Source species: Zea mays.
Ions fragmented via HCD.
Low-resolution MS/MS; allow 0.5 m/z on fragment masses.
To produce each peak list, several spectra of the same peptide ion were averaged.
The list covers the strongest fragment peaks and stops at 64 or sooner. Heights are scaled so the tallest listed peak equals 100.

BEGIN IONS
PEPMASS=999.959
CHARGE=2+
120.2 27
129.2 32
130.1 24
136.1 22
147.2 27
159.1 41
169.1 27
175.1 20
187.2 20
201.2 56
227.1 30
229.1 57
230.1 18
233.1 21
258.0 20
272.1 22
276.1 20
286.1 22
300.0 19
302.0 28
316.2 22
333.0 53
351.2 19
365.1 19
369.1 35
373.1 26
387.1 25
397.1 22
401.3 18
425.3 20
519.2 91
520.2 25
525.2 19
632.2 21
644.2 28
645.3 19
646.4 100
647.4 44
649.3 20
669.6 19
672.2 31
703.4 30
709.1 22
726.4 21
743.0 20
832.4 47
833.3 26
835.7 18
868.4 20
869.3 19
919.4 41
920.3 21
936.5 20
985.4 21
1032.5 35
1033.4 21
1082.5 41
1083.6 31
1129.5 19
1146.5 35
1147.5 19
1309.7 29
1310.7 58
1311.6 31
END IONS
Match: EDGLQM(+15.99)YNLSEAIWGEK - 0.99
Elemental formula: C87H131N21O31S; Share of listed intensity explained: 45%; Bonds covered: 12 of 16; Order taken from the database: E1-G3, L4-M6
Peak identities: 129.2 = y1-H2O; 136.1 = imm Y; 147.2 = y1; 159.1 = imm W; 227.1 = b2-H2O; 258.0 = y2-H2O; 276.1 = y2; 302.0 = b3; 316.2 = y3-NH3; 333.0 = y3; 387.1 = a4; 397.1 = b4-H2O; 519.2 = y4; 520.2 = y4 isotope; 525.2 = b5-H2O; 632.2 = y5; 672.2 = b6-H2O; 703.4 = y6; 832.4 = y7; 833.3 = y7 isotope; 919.4 = y8; 920.3 = y8 isotope; 1032.5 = y9; 1033.4 = y9 isotope; 1129.5 = y10-NH3; 1146.5 = y10; 1147.5 = y10 isotope; 1309.7 = y11